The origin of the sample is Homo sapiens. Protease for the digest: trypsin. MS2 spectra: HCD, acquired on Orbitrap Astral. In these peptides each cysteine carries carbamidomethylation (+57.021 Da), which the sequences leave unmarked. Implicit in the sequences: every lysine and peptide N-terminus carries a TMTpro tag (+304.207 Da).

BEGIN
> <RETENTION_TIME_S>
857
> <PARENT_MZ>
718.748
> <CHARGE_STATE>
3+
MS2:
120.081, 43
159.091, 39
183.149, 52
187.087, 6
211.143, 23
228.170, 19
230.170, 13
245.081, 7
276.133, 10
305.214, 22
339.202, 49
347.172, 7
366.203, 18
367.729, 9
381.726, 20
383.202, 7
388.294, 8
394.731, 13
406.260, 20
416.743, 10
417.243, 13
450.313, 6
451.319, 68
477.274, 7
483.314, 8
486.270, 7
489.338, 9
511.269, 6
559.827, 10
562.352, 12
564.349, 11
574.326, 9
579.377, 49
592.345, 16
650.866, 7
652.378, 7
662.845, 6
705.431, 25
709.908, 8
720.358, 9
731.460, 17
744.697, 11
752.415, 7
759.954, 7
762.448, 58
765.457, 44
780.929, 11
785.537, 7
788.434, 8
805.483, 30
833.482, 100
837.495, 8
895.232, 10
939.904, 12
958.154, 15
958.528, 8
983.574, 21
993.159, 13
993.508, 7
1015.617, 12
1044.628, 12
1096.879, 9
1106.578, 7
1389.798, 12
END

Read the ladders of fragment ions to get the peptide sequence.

The precursor, m/z 718.748 with charge state 3+, has neutral mass 2153.222 Da.

y ions read from the C-terminal end; the starting point is water plus a proton (19.018):
y1 451.319: +432.301 = K(+304.21)
y2 579.377: +128.058 = Q
y3 765.457: +186.080 = W
y5 983.574: +218.117 = possibly A + F
Step from the final y ion to the whole peptide (MH+): 1170.66 = a stretch that the mass alone does not identify

The b series is read from the N-terminus and starts from a proton (1.007):
b1 406.260: +405.253 = T with the terminal +304.21
b2 592.345: +186.085 = W
b3 705.431: +113.086 = L/I
b4 762.448: +57.017 = G
b5 833.482: +71.034 = A
b ion 1389.798: +556.316 = a stretch that the mass alone does not identify
Last b ion to MH+ minus water: 746.42 = a stretch that the mass alone does not identify

b 833.482 plus y 983.574 differs from the neutral mass plus two protons by 338.18 = a stretch that the mass alone does not identify

Result: TWLGA{338.18}{218.117}WQK, incomplete where a mass is shown. L stands for leucine or isoleucine, which have the same mass.

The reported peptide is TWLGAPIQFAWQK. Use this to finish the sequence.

- PIQ: calculated 338.195, observed 338.18
- FA: calculated 218.106, observed 218.117
Whole peptide: calculated 2153.228 Da, measured 2153.222.

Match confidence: secure
Ions assigned: 120.08 [imm. F], 159.09 [imm. W], 183.15 [PI-CO internal], 211.14 [PI internal], 276.13 [QF internal], 305.21 [intact tag], 339.20 [PIQ internal], 347.17 [QFA internal], 406.26 [b1], 451.32 [y1], 486.27 [PIQF internal], 562.35 [y2-NH3], 564.35 [a2], 574.33 [b2-H2O], 579.38 [y2], 592.35 [b2], 705.43 [b3], 762.45 [b4], 765.46 [y3], 833.48 [b5], 983.57 [y5], 1389.80 [b10]